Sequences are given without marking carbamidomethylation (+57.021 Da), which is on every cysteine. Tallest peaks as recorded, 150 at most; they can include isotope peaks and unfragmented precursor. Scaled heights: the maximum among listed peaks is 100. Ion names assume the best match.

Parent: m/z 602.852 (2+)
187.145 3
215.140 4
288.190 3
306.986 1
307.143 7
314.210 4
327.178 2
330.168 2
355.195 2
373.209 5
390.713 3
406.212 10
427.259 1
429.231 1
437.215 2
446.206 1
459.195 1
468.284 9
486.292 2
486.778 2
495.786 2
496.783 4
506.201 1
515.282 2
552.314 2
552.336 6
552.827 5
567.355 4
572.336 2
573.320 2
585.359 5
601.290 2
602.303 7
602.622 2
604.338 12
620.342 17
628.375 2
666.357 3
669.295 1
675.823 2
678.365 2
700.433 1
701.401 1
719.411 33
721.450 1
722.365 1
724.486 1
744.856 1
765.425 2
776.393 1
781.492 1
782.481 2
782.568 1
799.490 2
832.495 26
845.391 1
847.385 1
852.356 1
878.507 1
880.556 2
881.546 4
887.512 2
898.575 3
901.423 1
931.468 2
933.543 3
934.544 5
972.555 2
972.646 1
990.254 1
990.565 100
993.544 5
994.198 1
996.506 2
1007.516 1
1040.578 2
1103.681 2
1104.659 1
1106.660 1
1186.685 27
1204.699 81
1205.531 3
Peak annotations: 990.565 y8, 1204.699 parent, 719.411 y5, 832.495 y6, 620.342 y4, 406.212 y3, 468.284 b5-H2O, 307.143 y2, 585.359 b6, 373.209 b4, 314.210 internal-VK(hib), 567.355 b6-H2O, 215.140 b2, 933.543 y7, 187.145 a2, 799.490 b7, 972.555 y8-H2O, 495.786 y8++, 880.556 b8-H2O, 486.778 y8-H2O++, 486.292 b5, 355.195 b4-H2O, 1040.578 b9-H2O
Best match: TLGTIVK(hib)VCK 90%
PTMs: hydroxyisobutyrylation on K7; Formula: C53H97N13O16S; Intensity explained: 68%; Bonds covered: 7 of 9; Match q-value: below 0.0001; From protein: Complement factor H (Cfh, P06909); Position in protein: 58-67; Taxon: Mus musculus; Residues the ladder does not order: T1-L2, C9-K10

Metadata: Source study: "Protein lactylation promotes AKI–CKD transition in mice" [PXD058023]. Sample origin: Mus musculus. Conditions of this sample: material: kidney. Protein cleavage by trypsin. Data acquired on timsTOF Pro. Processing: isotope clusters collapsed and converted to charge 1; other peaks left as measured.